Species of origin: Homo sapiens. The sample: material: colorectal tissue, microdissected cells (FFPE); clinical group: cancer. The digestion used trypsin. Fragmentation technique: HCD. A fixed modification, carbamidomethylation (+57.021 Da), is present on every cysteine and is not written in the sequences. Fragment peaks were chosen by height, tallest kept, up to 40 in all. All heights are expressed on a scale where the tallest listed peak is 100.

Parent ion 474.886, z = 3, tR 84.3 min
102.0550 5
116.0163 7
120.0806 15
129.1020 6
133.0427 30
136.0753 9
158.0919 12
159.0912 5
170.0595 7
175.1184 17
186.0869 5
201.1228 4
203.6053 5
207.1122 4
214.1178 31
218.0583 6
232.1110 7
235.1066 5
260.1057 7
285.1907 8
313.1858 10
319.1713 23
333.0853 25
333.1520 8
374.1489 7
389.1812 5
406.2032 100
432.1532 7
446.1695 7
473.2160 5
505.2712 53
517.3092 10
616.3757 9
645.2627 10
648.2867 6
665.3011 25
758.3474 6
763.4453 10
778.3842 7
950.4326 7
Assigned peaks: {"y1 +R": 175.1184, "y3 +GS": 319.1713, "y4 +S": 406.2032, "y4++": 203.6053, "y5 +V": 505.2712, "y6 +C": 665.3011, "y6++": 333.1520, "y7 +L": 778.3842, "y9 +GD": 950.4326, "b3 +GGV": 214.1178, "b4 +V": 313.1858, "b5 +C": 473.2160, "b7 +GD": 645.2627, "b8 +L": 758.3474, "y1-NH3": 158.0919, "a4": 285.1907, "internal CG": 218.0583, "internal VC-CO": 232.1110, "internal VC": 260.1057, "internal CGD": 333.0853, "internal VCGD": 432.1532, "internal CGDL": 446.1695, "imm(C(cam))": 133.0427}
Assignment: GGVVCGDLCVSGSR
Estimated confidence: 99%
Chemical formula: C55H95N19O21S2 | Bond coverage: 9 of 13 | Neutral mass: 1421.636 Da